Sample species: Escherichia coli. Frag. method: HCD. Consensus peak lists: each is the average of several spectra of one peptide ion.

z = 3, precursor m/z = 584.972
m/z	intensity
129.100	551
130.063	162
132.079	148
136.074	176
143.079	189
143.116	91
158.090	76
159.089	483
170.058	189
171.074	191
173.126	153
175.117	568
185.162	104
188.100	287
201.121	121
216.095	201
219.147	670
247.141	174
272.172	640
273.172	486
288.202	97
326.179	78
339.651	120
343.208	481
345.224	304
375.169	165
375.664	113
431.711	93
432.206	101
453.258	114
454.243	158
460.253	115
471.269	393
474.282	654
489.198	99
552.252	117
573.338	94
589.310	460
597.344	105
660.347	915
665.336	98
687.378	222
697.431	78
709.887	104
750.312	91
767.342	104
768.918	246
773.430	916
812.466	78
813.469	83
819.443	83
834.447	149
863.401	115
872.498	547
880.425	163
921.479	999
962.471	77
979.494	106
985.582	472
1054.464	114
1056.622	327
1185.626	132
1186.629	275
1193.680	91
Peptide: NTTQN(+0.98)HALVLADWLR (50%); else N(+0.98)TTQNHALVLADWLR (45%)
Explained peaks for the leading candidate:
129.100	551	?
130.063	162	?
132.079	148	?
136.074	176	?
143.079	189	?
143.116	91	?
158.090	76	y1-NH3
159.089	483	imm(W)
170.058	189	?
171.074	191	?
173.126	153	?
175.117	568	y1
185.162	104	?
188.100	287	a2
201.121	121	?
216.095	201	b2
219.147	670	?
247.141	174	?
272.172	640	?
273.172	486	?
288.202	97	y2
326.179	78	?
339.651	120	?
343.208	481	?
345.224	304	?
375.169	165	?
375.664	113	b7-H2O++
431.711	93	?
432.206	101	b8-H2O++
453.258	114	?
454.243	158	?
460.253	115	?
471.269	393	?
474.282	654	y3
489.198	99	?
552.252	117	?
573.338	94	?
589.310	460	y4
597.344	105	y10++
660.347	915	y5
665.336	98	?
687.378	222	?
697.431	78	?
709.887	104	y12-H2O++
750.312	91	b7-H2O
767.342	104	?
768.918	246	?
773.430	916	y6
812.466	78	?
813.469	83	?
819.443	83	?
834.447	149	?
863.401	115	b8-H2O
872.498	547	y7
880.425	163	?
921.479	999	?
962.471	77	b9-H2O
979.494	106	?
985.582	472	y8
1054.464	114	?
1056.622	327	y9
1185.626	132	?
1186.629	275	?
1193.680	91	y10